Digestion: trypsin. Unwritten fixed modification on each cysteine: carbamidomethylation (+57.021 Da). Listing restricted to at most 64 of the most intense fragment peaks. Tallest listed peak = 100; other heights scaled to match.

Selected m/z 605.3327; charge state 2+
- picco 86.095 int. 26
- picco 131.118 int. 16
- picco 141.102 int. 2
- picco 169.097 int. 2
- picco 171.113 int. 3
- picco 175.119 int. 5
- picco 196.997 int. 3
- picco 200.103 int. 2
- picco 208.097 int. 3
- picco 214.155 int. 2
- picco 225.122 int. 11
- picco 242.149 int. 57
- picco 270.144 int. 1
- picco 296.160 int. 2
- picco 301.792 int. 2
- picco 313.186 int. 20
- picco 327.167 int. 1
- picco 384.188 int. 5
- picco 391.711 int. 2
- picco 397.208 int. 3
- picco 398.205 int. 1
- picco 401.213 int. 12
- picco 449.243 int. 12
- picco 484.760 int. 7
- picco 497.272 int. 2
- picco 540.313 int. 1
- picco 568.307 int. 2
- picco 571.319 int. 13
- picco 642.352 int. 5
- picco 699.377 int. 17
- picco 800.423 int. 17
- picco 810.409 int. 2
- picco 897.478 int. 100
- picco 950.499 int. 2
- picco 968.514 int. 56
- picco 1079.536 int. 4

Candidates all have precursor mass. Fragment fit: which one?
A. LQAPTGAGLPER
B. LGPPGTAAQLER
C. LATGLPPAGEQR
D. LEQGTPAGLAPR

Best fit: A
Matches among the b and y ions: 13 for A, 2 for B, 1 for C and 1 for D.

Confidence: 99%
Ion assignments: 175.119 is y1, 401.213 is y3, 571.319 is y5, 642.352 is y6, 699.377 is y7, 800.423 is y8, 897.478 is y9, 449.243 is y9++, 968.514 is y10, 484.760 is y10++, 242.149 is b2, 313.186 is b3, 568.307 is b6, 384.188 is y3-NH3, 497.272 is y4-NH3, 391.711 is y8-H2O++, 950.499 is y10-H2O, 1079.536 is y11-NH3, 225.122 is b2-NH3, 296.160 is b3-NH3, 214.155 is a2, 540.313 is a6, 141.102 is AP-CO internal, 169.097 is AP internal, 171.113 is GL internal, 200.103 is QA internal, 270.144 is APT internal, 327.167 is APTG internal, 397.208 is GLPE internal, 398.205 is QAPT internal, 86.095 is imm L/I